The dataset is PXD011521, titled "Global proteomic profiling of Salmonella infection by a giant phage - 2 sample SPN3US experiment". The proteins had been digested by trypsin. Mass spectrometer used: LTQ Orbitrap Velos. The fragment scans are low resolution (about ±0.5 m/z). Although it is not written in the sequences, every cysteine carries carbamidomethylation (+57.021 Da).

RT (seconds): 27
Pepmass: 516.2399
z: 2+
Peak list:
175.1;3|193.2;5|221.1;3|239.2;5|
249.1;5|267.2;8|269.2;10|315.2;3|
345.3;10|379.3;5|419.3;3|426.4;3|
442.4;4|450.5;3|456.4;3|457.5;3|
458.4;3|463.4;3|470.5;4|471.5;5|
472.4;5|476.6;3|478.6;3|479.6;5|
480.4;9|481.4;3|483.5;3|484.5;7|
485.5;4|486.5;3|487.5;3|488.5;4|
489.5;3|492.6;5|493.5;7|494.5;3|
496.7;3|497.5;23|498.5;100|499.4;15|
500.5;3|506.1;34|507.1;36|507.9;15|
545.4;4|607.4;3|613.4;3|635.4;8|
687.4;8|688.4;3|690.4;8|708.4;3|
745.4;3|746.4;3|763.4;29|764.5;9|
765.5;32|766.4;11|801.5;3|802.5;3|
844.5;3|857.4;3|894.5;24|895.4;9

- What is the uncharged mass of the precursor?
  1030.465 Da. Working: subtract the proton mass 1.00728 from the m/z, then multiply by 2.

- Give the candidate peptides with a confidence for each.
  HMQSELMR (confidence 99%)

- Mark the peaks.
  y1 at 175.1, y3 at 419.3, y5 at 635.4, y6 at 763.4, y7 at 894.5, b2 at 269.2, b5 at 613.4, b7 at 857.4, y6-H2O at 745.4, y6-NH3 at 746.4, b3-H2O at 379.3, b6-H2O at 708.4, p-H2O++ at 507.1, y6 iso1 at 764.5, y7 iso1 at 895.4